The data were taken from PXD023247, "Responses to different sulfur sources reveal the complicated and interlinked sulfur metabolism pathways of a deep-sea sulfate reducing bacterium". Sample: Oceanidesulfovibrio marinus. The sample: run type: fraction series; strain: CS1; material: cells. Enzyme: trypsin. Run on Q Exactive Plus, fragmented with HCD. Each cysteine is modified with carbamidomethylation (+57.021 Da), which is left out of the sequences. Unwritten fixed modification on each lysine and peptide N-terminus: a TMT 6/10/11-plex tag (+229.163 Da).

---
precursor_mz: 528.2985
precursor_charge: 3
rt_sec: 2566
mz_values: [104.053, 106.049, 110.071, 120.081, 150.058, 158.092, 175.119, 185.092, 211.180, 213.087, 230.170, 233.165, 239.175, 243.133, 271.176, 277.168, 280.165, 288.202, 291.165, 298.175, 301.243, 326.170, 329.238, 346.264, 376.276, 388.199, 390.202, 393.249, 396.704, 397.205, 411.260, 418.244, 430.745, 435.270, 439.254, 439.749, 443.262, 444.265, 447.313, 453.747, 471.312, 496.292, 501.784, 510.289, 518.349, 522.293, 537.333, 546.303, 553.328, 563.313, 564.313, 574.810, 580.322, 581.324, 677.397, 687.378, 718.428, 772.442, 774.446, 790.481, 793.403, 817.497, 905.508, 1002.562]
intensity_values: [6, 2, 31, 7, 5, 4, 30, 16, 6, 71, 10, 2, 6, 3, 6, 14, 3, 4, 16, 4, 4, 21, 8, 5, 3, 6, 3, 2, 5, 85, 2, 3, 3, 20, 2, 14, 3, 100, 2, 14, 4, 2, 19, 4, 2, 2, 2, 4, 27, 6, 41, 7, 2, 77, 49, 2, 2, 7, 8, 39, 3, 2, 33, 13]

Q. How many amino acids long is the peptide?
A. Residues: 11.

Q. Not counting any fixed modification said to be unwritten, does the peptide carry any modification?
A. Negative.

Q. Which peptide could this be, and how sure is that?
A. VDHPDIIEFIR (99%)

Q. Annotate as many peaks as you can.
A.
110.071,Imm-H
120.081,Imm-F
158.092,y1-17
175.119,y1
185.092,internal-PD-28
213.087,internal-PD
230.170,intact tag
243.133,internal-IE
271.176,y2-17
288.202,y2
291.165,b3^2
301.243,a1
326.170,internal-PDI
329.238,b1
388.199,b5-18^2
390.202,internal-IEF
397.205,b5^2
418.244,y3-17
435.270,y3
439.254,internal-PDII
444.265,b2
453.747,b6^2
501.784,y8^2
510.289,b7^2
522.293,precursor-18^3
546.303,y4-18
553.328,a3
563.313,b3-18
564.313,y4
574.810,b8^2
581.324,b3
677.397,y5
790.481,y6
793.403,b5
905.508,y7
1002.562,y8